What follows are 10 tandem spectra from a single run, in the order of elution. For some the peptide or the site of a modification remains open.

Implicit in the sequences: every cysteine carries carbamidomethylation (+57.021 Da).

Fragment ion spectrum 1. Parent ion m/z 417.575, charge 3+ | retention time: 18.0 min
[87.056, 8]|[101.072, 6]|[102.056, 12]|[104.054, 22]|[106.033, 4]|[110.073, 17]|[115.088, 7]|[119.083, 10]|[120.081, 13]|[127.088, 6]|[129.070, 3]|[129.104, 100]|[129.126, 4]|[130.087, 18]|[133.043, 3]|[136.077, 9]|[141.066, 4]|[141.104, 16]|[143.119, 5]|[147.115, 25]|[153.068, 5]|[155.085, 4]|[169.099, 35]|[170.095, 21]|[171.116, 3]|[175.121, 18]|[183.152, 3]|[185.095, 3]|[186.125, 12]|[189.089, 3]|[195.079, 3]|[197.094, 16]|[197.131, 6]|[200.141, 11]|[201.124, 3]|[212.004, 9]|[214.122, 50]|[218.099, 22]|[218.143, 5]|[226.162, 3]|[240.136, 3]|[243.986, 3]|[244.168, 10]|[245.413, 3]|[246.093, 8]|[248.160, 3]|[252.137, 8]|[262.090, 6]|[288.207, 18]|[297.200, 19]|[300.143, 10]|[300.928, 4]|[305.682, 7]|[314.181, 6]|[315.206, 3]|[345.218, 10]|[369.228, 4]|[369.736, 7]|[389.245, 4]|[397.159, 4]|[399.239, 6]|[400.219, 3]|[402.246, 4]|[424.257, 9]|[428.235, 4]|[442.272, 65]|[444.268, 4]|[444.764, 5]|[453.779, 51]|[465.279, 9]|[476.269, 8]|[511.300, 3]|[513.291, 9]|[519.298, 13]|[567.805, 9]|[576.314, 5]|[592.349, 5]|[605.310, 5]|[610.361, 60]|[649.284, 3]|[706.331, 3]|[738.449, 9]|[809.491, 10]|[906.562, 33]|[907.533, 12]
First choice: VNMPAKPAPPTK, probability 99%
Intensity explained: 65%
From protein: Cytoskeleton-associated protein 5 (CKAP5, Q14008)
Precursor neutral mass: 1249.703 Da
Peak annotations: y1-H2O at 129.10; y4 at 442.27; y6 at 610.36; y9++ at 453.78; b2 at 214.12; internal PA at 169.10; y9 at 906.56; y1 at 147.12; immonium M at 104.05; internal NM-CO at 218.10; y1-NH3 at 130.09; internal PA-CO at 141.10; b2-NH3 at 197.09; y10++ at 519.30; a2 at 186.13; internal AK at 200.14; y8 at 809.49; y3 at 345.22; internal MPA at 300.14; y11-NH3++ at 567.81; y7 at 738.45; y4-H2O at 424.26; immonium N at 87.06; internal NM at 246.09; y7++ at 369.74; y6++ at 305.68; y11++ at 576.31; y6-H2O at 592.35; y9-H2O++ at 444.76; internal MPAK at 428.24; y2 at 248.16

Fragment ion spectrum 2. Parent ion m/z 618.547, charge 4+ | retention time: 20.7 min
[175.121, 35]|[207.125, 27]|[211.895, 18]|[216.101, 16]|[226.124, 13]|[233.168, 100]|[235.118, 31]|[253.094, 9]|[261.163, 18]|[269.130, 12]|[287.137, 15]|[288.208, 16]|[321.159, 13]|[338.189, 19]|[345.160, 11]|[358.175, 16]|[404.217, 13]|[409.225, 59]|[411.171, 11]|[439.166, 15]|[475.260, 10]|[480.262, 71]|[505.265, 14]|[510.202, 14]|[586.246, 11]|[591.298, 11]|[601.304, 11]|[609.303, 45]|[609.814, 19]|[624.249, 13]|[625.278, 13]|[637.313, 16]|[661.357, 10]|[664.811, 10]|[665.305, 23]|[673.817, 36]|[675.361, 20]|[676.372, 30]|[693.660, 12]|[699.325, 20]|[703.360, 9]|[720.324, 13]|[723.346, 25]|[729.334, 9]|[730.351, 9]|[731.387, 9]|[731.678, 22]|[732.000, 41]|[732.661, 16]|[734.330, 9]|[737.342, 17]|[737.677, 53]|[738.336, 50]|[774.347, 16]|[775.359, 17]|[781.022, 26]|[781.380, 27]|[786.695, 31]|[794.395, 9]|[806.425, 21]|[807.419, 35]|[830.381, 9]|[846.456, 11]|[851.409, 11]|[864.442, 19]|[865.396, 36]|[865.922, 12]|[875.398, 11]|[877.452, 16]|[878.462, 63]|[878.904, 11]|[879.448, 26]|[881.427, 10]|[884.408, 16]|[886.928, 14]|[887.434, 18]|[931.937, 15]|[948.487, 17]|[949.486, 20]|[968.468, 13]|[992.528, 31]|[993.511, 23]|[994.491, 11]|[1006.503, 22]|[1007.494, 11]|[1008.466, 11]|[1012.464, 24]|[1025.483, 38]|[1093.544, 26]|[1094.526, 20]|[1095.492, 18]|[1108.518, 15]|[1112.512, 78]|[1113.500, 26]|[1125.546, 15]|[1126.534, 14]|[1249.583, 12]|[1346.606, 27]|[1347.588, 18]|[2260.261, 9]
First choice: FLGSMEVKSDDHPDVVYETM[+15.9949]R, probability 55%; else FLGSMEVKSDDHP[+15.9949]DVVYETMR, probability 30%
The fragments leave the site open.
From protein: DCC-interacting protein 13-alpha (APPL1, Q9UKG1)
Precursor neutral mass: 2470.159 Da
Peak annotations for the first candidate: a2 at 233.17; y19+++ at 737.68; b12++ at 673.82; y1 at 175.12; b12 at 1346.61; b6 at 665.31; b10 at 1094.53; b2 at 261.16; y20+++ at 775.36; a6 at 637.31; y9-NH3 at 1108.52; y9 at 1125.55; y16++ at 968.47; b16++ at 878.90; b12-H2O++ at 664.81

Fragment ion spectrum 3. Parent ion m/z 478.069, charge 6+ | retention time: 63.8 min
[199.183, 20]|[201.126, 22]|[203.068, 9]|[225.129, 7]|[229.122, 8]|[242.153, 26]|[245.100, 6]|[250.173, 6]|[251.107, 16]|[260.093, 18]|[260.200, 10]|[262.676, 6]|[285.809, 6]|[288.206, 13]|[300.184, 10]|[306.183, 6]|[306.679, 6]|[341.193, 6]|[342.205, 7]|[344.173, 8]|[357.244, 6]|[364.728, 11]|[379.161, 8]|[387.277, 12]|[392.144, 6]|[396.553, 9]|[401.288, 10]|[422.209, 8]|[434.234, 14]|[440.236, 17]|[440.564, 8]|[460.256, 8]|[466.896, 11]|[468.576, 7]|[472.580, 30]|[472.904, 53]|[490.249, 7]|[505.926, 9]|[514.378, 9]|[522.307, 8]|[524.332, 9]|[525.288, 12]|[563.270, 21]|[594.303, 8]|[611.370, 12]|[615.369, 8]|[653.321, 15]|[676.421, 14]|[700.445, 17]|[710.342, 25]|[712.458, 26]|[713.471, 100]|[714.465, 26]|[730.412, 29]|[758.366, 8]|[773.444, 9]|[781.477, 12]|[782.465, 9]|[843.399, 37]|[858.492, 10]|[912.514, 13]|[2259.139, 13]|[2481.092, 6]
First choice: SDGFPTYHLACVVDDHHMGISHVLR, probability 90%
Intensity explained: 25%
From protein: Nondiscriminating glutamyl-tRNA synthetase EARS2, mitochondrial (EARS2, Q5JPH6)
Precursor neutral mass: 2862.370 Da
Peak annotations: y12+++ at 472.90; y6+++ at 242.15; b3 at 260.09; y2 at 288.21; y19 at 2259.14; y8 at 912.51; y9++ at 525.29; y7 at 781.48; y5 at 611.37; y3 at 387.28; b2 at 203.07; y4 at 524.33; y13+++ at 505.93; y5++ at 306.18; y4++ at 262.68

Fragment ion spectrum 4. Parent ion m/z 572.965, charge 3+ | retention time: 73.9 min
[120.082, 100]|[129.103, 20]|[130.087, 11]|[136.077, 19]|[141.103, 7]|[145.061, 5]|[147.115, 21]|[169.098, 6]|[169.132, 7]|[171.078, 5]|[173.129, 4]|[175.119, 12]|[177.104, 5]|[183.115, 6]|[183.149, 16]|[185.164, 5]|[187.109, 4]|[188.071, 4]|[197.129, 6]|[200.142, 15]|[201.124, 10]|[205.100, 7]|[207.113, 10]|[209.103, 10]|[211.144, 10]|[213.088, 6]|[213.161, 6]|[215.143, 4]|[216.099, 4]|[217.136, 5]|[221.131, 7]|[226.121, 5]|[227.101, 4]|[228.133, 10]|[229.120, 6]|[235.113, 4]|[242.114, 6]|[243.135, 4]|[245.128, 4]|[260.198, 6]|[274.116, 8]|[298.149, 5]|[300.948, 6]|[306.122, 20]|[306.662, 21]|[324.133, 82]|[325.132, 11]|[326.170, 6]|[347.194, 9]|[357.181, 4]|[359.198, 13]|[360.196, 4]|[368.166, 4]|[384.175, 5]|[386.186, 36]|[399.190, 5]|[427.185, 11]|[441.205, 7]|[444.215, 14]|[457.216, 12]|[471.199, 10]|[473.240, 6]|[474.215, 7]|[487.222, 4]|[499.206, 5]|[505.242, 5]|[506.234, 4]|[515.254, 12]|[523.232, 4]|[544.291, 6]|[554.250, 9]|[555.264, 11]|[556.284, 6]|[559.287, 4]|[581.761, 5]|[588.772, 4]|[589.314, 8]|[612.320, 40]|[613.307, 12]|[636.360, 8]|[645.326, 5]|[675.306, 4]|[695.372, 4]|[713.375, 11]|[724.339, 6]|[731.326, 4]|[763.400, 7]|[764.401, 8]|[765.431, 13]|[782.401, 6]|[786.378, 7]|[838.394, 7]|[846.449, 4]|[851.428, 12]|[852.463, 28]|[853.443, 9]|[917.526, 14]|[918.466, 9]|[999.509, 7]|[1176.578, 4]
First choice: GFLNSSELSGLPAGPDR, probability 90%
Intensity explained: 24%
From protein: Elongation factor Ts, mitochondrial (TSFM, P43897)
Precursor neutral mass: 1715.873 Da
Peak annotations: immonium F at 120.08; y6 at 612.32; y6++ at 306.66; y4 at 444.22; y1 at 175.12; y5 at 515.25; y9-H2O at 851.43; y8-H2O at 764.40; b2 at 205.10; y11++ at 556.28; y8 at 782.40; a2 at 177.10; y6-NH3++ at 298.15

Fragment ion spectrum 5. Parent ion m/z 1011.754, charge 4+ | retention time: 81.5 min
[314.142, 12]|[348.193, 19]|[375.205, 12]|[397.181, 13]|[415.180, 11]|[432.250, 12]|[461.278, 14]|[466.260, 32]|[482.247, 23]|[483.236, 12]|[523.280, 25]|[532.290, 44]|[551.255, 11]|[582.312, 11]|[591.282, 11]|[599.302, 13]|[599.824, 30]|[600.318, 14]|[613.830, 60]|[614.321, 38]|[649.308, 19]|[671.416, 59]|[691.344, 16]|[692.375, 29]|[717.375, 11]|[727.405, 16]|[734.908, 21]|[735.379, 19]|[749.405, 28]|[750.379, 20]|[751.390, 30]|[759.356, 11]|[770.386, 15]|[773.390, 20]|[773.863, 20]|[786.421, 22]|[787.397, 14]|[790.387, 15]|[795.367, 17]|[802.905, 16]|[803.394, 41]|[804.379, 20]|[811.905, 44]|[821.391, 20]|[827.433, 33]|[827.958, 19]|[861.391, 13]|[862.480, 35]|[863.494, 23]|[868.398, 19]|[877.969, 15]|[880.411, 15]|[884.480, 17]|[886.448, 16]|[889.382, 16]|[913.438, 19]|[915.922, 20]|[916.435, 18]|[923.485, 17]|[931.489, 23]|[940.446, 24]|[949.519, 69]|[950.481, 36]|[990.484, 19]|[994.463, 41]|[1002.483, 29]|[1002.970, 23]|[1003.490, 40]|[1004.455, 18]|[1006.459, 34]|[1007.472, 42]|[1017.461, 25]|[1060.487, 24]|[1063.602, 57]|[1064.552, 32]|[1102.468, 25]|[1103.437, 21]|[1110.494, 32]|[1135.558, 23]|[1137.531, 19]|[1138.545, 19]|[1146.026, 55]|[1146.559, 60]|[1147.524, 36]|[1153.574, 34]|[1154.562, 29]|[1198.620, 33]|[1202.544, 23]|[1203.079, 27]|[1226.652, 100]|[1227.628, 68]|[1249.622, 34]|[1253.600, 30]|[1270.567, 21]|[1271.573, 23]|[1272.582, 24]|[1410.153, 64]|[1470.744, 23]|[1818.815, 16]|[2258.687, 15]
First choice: RHSTPIGISNYPESTIATSDVMSESMVETHDPILGSGK, probability 90%
Intensity explained: 33%
From protein: TP53-binding protein 1 (TP53BP1, Q12888)
Precursor neutral mass: 4042.987 Da
Peak annotations: b11 at 1226.65; b9 at 949.52; y7 at 671.42; y22++ at 1146.03; b10++ at 532.29; b15-H2O++ at 811.91; b28+++ at 1007.47; y28+++ at 994.46; b8 at 862.48; y11 at 1153.57; y21++ at 1110.49; b9-H2O++ at 466.26; b6 at 692.38; b7 at 749.41; b10-H2O++ at 523.28; b4 at 482.25; y14 at 1470.74; y11-H2O at 1135.56; y8 at 786.42; y22-NH3++ at 1137.53; y4 at 348.19; y9 at 923.49; b14++ at 770.39; y5 at 461.28; internal PESTIA at 599.30; b7++ at 375.21; internal PEST at 415.18

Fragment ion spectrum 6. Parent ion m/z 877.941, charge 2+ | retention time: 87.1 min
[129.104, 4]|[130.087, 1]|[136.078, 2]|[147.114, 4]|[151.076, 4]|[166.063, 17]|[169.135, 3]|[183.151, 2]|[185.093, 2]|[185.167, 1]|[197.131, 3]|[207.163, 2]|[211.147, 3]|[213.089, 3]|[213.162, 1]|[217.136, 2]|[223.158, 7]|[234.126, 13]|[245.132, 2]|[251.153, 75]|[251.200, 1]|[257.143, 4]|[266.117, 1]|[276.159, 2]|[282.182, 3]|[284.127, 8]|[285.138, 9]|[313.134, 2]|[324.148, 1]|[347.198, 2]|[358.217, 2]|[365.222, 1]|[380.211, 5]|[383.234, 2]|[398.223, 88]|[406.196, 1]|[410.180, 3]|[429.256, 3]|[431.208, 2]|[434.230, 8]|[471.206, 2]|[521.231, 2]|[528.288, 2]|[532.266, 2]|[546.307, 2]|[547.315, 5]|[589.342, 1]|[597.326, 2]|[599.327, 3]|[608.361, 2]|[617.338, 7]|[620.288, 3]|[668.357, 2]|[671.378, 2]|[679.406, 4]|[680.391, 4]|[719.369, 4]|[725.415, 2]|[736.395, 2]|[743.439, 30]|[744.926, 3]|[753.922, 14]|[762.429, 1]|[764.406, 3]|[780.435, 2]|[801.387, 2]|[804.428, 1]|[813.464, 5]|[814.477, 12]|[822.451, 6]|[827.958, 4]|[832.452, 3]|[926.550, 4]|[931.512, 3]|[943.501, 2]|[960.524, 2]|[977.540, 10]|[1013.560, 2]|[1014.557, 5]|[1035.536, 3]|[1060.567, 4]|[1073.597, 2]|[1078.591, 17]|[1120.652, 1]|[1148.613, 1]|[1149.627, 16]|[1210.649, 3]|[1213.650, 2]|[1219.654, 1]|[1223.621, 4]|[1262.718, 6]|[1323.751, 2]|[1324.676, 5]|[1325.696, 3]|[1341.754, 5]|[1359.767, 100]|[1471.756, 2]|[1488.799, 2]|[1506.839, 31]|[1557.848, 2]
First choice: DPAFTYEVIVVDDGSK, probability 90%
Intensity explained: 8%
From protein: Dolichyl-phosphate beta-glucosyltransferase (ALG5, Q9Y673)
Precursor neutral mass: 1753.867 Da
Peak annotations: b3 at 284.13; y12 at 1324.68; y11 at 1223.62; y10 at 1060.57; y1-H2O at 129.10; y7 at 719.37; y1 at 147.11; b2 at 213.09; y8 at 832.45; y9 at 931.51; y6 at 620.29; immonium Y at 136.08; y13 at 1471.76; y5 at 521.23; a2 at 185.09; y1-NH3 at 130.09; b3-H2O at 266.12; y4 at 406.20

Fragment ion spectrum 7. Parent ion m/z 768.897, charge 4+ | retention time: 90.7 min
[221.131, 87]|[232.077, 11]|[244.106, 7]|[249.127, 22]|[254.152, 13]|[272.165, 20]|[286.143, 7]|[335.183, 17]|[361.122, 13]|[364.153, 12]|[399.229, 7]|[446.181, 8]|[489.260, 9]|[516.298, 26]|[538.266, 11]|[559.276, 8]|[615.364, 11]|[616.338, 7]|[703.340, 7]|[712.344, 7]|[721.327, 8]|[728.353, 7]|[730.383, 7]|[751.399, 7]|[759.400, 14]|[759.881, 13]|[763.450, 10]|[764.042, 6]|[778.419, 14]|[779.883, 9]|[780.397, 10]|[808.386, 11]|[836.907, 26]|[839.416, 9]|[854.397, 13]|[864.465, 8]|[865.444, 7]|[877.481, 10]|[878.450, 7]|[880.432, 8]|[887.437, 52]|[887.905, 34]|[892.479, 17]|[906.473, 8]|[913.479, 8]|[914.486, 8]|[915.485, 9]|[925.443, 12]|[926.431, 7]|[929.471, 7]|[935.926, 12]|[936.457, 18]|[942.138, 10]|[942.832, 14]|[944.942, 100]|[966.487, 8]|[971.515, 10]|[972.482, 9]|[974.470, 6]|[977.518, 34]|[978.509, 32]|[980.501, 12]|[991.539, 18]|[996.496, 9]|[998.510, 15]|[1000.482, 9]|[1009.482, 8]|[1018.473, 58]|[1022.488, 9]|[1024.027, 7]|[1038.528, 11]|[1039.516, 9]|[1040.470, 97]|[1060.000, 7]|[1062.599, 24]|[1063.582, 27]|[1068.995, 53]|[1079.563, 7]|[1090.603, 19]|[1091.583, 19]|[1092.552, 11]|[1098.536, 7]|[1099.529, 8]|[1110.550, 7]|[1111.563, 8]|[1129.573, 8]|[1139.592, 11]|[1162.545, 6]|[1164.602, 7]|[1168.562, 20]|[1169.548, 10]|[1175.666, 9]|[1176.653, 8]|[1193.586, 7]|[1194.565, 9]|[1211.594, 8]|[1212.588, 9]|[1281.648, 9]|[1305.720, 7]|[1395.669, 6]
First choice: TFSASDWGLTHLVVHEQTGEVYVGAVNR, probability 90%
Intensity explained: 15%
From protein: Plexin-A1 (PLXNA1, Q9UIW2)
Precursor neutral mass: 3071.559 Da
Peak annotations: a2 at 221.13; y5 at 516.30; b2 at 249.13; y7 at 778.42; y21++ at 1139.59; y6 at 615.36; y26+++ at 942.14; y8 at 877.48; b18-H2O++ at 996.50; y14++ at 779.88; y23-NH3++ at 1281.65; y11 at 1164.60; b20++ at 1098.54

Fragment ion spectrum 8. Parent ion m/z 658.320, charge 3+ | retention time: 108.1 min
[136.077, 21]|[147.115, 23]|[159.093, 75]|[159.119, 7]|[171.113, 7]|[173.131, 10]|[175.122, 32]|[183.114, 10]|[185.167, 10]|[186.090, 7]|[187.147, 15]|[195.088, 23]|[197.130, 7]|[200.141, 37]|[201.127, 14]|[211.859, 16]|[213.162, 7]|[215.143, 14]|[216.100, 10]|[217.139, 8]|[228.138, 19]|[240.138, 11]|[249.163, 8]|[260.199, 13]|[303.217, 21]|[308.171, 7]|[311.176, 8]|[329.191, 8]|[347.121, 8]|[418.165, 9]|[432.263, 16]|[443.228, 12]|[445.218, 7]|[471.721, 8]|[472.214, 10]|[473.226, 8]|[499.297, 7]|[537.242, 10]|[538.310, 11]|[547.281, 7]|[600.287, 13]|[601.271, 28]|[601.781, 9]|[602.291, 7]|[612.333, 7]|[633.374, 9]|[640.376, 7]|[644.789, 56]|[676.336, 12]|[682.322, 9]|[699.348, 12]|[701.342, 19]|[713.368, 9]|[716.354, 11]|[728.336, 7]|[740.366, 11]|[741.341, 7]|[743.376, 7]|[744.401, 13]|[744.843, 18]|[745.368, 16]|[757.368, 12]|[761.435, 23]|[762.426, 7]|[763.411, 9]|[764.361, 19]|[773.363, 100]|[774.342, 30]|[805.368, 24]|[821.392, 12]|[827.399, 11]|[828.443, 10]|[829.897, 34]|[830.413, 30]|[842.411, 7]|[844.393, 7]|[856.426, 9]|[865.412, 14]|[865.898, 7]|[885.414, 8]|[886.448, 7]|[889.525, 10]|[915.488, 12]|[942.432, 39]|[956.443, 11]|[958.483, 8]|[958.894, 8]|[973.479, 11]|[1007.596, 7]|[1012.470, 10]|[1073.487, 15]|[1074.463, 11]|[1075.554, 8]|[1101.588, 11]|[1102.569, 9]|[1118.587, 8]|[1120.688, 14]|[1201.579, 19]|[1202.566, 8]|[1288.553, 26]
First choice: IEELNDLDMQLYDYAK, probability 50%
Precursor neutral mass: 1971.938 Da
Peak annotations: b8 at 942.43; y2-H2O at 200.14; y1 at 147.12; immonium Y at 136.08; y12++ at 744.84; b9 at 1073.49; a2 at 215.14; y2-NH3 at 201.13; b7 at 827.40; y14++ at 865.90

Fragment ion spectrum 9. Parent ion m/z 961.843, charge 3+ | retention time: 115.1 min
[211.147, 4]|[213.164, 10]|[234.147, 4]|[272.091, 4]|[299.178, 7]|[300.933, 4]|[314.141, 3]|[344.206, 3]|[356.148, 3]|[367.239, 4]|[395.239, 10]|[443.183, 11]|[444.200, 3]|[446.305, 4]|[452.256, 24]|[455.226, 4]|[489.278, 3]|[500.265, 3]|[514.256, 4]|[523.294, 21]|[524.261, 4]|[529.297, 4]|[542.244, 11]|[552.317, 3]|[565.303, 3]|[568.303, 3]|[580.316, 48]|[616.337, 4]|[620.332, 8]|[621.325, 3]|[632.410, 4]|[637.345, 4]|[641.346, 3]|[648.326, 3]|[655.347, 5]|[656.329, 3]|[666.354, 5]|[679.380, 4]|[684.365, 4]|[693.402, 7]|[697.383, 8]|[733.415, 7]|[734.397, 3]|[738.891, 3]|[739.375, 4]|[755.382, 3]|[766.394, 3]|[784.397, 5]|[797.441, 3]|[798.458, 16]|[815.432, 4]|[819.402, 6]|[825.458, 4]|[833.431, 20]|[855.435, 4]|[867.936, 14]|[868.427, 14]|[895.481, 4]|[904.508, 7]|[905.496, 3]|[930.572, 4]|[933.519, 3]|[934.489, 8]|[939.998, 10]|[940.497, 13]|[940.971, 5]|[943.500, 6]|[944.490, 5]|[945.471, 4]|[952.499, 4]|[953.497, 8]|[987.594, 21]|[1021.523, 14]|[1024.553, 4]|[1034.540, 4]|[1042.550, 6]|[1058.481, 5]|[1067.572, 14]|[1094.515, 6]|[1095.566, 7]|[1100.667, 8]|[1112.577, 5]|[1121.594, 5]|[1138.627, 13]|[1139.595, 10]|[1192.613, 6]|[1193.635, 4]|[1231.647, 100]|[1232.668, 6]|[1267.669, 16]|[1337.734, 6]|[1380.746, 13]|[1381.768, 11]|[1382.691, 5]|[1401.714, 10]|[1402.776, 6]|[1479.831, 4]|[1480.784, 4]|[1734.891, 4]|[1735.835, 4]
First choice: DSSPLCMAGVHAGVVSNTLGGQISVVISK, probability 90%
Intensity explained: 9%
From protein: Discoidin, CUB and LCCL domain-containing protein 2 (DCBLD2, Q96PD2)
Precursor neutral mass: 2882.507 Da
Peak annotations: y10 at 987.59; y11 at 1100.67; y14-NH3++ at 693.40; y24++ at 1192.61; y14 at 1402.78; y2 at 234.15; y4 at 446.31; y9 at 930.57; b3-H2O at 272.09; y6 at 632.41; y19++ at 933.52

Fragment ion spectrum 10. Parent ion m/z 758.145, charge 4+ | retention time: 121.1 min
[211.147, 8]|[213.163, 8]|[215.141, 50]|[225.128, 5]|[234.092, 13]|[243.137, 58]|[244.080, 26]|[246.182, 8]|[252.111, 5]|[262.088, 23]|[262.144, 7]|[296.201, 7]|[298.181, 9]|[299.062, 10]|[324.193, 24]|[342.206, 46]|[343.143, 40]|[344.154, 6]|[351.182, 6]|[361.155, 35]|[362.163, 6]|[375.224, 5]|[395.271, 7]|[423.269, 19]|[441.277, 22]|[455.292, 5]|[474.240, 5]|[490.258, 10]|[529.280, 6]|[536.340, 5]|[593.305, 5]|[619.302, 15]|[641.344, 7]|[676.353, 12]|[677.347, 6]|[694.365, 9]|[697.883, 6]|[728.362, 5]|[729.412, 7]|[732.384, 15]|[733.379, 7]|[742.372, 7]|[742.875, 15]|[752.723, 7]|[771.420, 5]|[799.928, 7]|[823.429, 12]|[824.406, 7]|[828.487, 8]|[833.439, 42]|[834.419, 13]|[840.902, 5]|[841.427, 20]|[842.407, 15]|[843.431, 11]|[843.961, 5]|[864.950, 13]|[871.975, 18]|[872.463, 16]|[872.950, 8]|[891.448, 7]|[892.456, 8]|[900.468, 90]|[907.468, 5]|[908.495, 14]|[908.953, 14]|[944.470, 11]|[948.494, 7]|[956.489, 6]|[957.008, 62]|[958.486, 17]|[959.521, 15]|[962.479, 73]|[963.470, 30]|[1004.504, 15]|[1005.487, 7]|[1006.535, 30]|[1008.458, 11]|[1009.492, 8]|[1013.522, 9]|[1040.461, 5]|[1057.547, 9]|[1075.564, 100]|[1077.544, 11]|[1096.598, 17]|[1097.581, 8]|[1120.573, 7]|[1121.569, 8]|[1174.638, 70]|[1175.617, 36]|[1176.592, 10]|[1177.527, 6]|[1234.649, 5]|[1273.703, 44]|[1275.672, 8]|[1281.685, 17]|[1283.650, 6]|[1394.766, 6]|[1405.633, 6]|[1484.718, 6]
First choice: NHVLETFYPISPIIDLHECNIYDVK, probability 90%
Intensity explained: 9%
From protein: Large ribosomal subunit protein mL37 (MRPL37, Q9BZE1)
Precursor neutral mass: 3028.551 Da
Peak annotations: b7 at 841.43; y17-H2O++ at 1004.50; y14++ at 864.95; b6-H2O at 676.35; b6 at 694.37; y17++ at 1013.52; y2 at 246.18; b7-NH3 at 824.41; y6-H2O at 733.38; y21++ at 1283.65; b3 at 351.18; y16-NH3++ at 956.49; y9 at 1177.53; y11 at 1405.63; b5 at 593.31; b2 at 252.11; y8 at 1040.46
Looks chimeric with: CTVIGGSGFLGQHMVEQLLAR (3+), giving b2 at 262.09; b3 at 361.16; b4 at 474.24; y9 at 1096.60; y11 at 1281.69; y12 at 1394.77

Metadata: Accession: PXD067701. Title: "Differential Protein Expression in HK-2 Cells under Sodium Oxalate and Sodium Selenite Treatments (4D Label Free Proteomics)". The sample originates from Homo sapiens. Sample details: strain: HK-2; material: cells; treatment: sodium oxalate. Proteins were proteolysed with trypsin. Instrument: Q Exactive, HCD.